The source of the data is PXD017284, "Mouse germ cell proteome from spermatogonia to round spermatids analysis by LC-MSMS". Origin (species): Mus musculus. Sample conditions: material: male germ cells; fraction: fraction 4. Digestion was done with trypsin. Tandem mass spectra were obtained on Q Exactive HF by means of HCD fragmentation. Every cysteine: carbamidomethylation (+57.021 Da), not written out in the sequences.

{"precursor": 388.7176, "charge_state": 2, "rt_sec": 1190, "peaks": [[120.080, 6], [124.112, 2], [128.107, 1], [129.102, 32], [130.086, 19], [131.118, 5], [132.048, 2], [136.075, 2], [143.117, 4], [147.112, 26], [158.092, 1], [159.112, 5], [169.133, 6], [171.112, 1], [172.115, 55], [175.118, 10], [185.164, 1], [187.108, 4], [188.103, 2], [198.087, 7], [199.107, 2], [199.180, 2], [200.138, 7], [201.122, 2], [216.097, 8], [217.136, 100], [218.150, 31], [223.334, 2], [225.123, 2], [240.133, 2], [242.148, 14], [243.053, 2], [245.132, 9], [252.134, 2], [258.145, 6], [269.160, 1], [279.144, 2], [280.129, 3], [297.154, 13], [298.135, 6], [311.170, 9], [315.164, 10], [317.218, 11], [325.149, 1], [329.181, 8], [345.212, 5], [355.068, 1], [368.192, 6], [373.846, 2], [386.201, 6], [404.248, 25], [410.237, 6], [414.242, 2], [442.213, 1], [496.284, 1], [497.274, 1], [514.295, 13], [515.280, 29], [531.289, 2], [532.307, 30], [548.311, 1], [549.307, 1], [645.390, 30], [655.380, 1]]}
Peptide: MLQSVAK
Conf.: 99%
Competing matches: n/a
Monoisotopic mass: 775.4262 Da
Mass error: -7.2 ppm
Intensity explained: 76%
Backbone bonds with an ion: 6 of 6
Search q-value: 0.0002
Protein's organism: Mus musculus
Residues the ladder does not order: none
Fragment assignments:
| m/z | ion |
|---|---|
| 217.136 | a2 |
| 129.102 | y1-H2O |
| 218.150 | y2 |
| 645.390 | y6 |
| 532.307 | y5 |
| 515.280 | y5-NH3 |
| 147.112 | y1 |
| 404.248 | y4 |
| 130.086 | y1-NH3 |
| 242.148 | int LQ |
| 297.154 | int QSV-H2O |
| 514.295 | y5-H2O |
| 317.218 | y3 |
| 315.164 | int QSV |
| 311.170 | int LQS-H2O |
| 245.132 | b2 |
| 216.097 | int QS |
| 329.181 | int LQS |
| 198.087 | int QS-H2O |
| 200.138 | y2-H2O |
| 258.145 | y5-NH3 2+ |
| 386.201 | int QSVA |
| 159.112 | int SV-CO |
| 187.108 | int SV |
| 143.117 | int VA-CO |
| 188.103 | int QS-CO |
| 201.122 | y2-NH3 |
| 171.112 | int VA |
| 442.213 | b4-H2O |